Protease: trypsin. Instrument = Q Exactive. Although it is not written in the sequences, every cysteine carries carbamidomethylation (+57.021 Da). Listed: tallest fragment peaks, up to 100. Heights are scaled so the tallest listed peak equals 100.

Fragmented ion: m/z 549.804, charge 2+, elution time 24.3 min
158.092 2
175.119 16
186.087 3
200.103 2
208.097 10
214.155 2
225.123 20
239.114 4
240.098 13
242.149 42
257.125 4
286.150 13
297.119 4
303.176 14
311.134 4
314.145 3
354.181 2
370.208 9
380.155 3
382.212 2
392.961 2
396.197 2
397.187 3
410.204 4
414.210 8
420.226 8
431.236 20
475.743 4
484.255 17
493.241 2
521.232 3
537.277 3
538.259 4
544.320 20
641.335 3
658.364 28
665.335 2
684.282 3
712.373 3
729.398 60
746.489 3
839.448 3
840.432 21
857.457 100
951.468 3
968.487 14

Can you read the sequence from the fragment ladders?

Converting the precursor at m/z 549.804 (2+) to neutral mass gives 1097.593 Da.

y ladder, starting at 19.018 for water plus a proton, read from the C-terminus:
y1 175.119: +156.101 = R
y2 303.176: +128.057 = Q
y3 431.236: +128.060 = Q
y4 544.320: +113.084 = L/I
y5 658.364: +114.044 = N
y6 729.398: +71.034 = A
y7 857.457: +128.059 = Q
The last y ion falls 241.14 short of MH+, which corresponds to a gap (could be L/I + Q, in either order)

b series | from N-terminus | start H+ (1.007):
b2 242.149: +241.142 = a gap (could be L/I + Q, in either order)
b3 370.208: +128.059 = Q

These singly charged ions give only part of the sequence: (241.142 Da)QANLQQR. Read L as L or I.

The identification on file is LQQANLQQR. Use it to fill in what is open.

- LQ: calculated 241.143, observed 241.142
Its calculated mass is 1097.594 Da, and the precursor gives 1097.593.

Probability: 0.99
Fragment annotation: 175.119 -> y1, 303.176 -> y2, 431.236 -> y3, 544.320 -> y4, 658.364 -> y5, 729.398 -> y6, 857.457 -> y7, 242.149 -> b2, 370.208 -> b3, 158.092 -> y1-NH3, 286.150 -> y2-NH3, 414.210 -> y3-NH3, 641.335 -> y5-NH3, 712.373 -> y6-NH3, 840.432 -> y7-NH3, 968.487 -> y8-NH3, 225.123 -> b2-NH3, 537.277 -> b5-H2O, 538.259 -> b5-NH3, 214.155 -> a2, 186.087 -> internal AN, 200.103 -> internal QA, 257.125 -> internal QQ, 314.145 -> internal QAN